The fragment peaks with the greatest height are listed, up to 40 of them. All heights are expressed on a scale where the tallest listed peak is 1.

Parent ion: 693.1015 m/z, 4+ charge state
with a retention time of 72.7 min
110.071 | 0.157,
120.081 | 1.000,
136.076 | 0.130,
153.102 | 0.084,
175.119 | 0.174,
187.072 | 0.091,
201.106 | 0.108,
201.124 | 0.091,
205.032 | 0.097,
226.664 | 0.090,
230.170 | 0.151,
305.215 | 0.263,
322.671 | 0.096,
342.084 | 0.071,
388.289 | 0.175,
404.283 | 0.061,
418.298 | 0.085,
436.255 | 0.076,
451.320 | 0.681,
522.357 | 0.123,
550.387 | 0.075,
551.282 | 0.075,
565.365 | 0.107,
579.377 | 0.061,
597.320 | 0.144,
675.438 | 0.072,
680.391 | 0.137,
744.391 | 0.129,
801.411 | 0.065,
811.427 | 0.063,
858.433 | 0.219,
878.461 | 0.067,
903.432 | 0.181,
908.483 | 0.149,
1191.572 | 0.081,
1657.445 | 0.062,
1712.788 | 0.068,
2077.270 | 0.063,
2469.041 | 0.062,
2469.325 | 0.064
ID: [+304.2071]-EYFGGFGEVESIELPMDNK[+304.2071] [almost certain, 99%]
PTMs: a TMTpro tag on the N-terminus and a TMTpro tag on K19; Theoretical neutral mass: 2768.3864 Da; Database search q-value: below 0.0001; Taxon: Homo sapiens; Observed mass: 2768.377 Da
Annotation:
imm(F) 120.081
y(1) 451.320
intact tag 305.215
b(5) 858.433
y(5) 908.483
b(2) 597.320
y(3) 680.391
imm(Y) 136.076
b(3) 744.391
y(2) 565.365
SI internal 201.124
GE internal 187.072
b(8) 1191.572
b(4) 801.411
y(4) 811.427

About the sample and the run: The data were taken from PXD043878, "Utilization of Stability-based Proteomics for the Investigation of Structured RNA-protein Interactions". Sample from Homo sapiens. Enzyme: trypsin. Acquisition details: instrument Orbitrap Exploris 480, fragmentation HCD.